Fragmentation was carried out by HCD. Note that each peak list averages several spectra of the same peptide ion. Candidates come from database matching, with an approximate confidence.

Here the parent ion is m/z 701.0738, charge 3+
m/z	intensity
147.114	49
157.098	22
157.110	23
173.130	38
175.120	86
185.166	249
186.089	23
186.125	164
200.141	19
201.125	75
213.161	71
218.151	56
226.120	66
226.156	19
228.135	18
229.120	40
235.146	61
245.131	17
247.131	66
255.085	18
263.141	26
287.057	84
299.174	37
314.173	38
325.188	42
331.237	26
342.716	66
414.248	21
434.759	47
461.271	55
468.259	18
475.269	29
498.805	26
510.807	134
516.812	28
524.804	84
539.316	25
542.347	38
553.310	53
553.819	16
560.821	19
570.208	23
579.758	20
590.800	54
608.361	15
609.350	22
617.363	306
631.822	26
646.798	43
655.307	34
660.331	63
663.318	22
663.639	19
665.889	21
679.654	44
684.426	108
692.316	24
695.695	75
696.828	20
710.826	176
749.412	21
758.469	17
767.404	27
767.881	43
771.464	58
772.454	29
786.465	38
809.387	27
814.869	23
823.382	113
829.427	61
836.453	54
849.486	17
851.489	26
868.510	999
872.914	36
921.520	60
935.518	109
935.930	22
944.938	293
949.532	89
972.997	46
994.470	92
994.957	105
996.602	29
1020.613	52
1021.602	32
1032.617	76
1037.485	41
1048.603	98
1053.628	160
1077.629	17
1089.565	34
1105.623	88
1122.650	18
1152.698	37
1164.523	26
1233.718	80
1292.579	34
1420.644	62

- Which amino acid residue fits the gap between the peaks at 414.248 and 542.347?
  The residue matching the gap of 128.099 is lysine (K), residue mass 128.095.

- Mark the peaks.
  175.120 (y1); 684.426 (y5); 342.716 (y5++); 771.464 (y6); 868.510 (y7); 434.759 (y7++); 996.602 (y8); 498.805 (y8++); 1053.628 (y9); 1152.698 (y10); 201.125 (b2); 414.248 (b4); 542.347 (b5); 786.465 (b7); 949.532 (b8); 475.269 (b8++); 1048.603 (b9); 524.804 (b9++); 1105.623 (b10); 553.310 (b10++); 1233.718 (b11); 617.363 (b11++); 665.889 (b12++); 157.110 (y1-H2O); 851.489 (y7-NH3); 608.361 (b11-H2O++); 749.412 (b14-NH3++); 173.130 (a2); 758.469 (a7); 1020.613 (a9); 1077.629 (a10); 157.098 (internal VG); 186.125 (internal GK); 226.156 (internal KP); 235.146 (internal YV-CO); 245.131 (internal PF); 263.141 (internal YV); 553.819 (b10++ isotope); 772.454 (y6 isotope); 1021.602 (a9 isotope)

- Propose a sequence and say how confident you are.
  ISGRKPFYVGKPSPWIIR - 0.99

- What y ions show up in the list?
  y1, y5, y6, y7, y8, y9 and y10.

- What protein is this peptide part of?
  Ribonucleotide monophosphatase NagD (nagD, P0AF24), residues 166 to 183.

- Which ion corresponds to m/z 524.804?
  m/z 524.804 is due to b9++, that is, the first 9 residues (ISGRKPFYV), charge 2+.

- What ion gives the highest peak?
  The peak at m/z 868.510 belongs to y7, i.e. the last 7 residues (PSPWIIR), charge 1+.